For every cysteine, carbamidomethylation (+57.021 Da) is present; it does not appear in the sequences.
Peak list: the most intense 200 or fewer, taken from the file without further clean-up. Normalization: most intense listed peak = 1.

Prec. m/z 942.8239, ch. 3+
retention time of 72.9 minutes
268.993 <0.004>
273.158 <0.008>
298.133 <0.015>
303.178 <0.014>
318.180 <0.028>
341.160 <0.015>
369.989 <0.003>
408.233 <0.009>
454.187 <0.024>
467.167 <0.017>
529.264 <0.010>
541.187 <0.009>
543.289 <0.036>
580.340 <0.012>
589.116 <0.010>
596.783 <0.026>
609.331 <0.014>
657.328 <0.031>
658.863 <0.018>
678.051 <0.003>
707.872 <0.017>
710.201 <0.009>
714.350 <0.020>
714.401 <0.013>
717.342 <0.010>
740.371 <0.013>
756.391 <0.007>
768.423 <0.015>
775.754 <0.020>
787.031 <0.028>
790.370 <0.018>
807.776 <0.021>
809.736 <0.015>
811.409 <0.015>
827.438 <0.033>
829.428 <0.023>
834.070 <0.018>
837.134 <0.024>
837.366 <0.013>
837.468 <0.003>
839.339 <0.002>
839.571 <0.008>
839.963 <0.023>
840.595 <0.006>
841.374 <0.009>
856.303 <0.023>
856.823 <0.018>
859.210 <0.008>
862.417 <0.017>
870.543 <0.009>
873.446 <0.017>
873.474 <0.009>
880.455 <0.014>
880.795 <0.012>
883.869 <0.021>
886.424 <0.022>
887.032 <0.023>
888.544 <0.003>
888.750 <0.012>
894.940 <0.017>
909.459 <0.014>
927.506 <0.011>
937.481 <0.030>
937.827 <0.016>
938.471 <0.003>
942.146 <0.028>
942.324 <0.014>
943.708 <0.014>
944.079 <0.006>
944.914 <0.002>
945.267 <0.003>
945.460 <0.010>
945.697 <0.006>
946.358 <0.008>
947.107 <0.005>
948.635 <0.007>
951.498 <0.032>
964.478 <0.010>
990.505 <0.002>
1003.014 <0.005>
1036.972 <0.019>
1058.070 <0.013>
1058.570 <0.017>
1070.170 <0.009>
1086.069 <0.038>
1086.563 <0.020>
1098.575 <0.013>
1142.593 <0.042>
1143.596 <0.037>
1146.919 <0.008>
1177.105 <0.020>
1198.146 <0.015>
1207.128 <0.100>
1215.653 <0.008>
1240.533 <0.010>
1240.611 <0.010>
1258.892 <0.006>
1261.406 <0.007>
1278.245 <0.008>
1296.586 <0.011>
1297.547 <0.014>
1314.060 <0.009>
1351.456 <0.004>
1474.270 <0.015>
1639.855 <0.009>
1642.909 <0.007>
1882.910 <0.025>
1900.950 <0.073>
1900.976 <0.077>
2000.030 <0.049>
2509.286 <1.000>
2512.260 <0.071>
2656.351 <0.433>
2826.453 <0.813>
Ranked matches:
* AVFPQNGLVVSSVDVQSVEPVDQRTR [good]
Calculated mass: 2825.4672 Da
Precursor error: -6.1 ppm
Matched intensity: 62%
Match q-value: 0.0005
Source protein: Major vault protein (MVP, Q3SYU9)
Residues: 626-651
Organism: Bos taurus
Ions assigned:
318.180 → b3
543.289 → b5
609.331 → int. PQNGLV
657.328 → b6
714.350 → b7
827.438 → b8
1142.593 → y21^2
1900.976 → y17
2000.030 → y18
2509.286 → y23
2656.351 → y24
2826.453 → prec

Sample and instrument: Sampled organism(s): Bos taurus. The study compares the proteome of bovine embryos developed in vivo (recovered from superovulated, inseminated donors) with embryos produced in vitro, to assess the maternal contribution to early development. Pools of 4 grade-1 embryos at five stages (4-6 cell, 8-12 cell, morula, compact morula, blastocyst) were analysed by label-free quantitative nanoLC-MS/MS, with 3-4 pools per origin and stage. Cleavage enzyme: trypsin. Tandem mass spectra were obtained on timsTOF.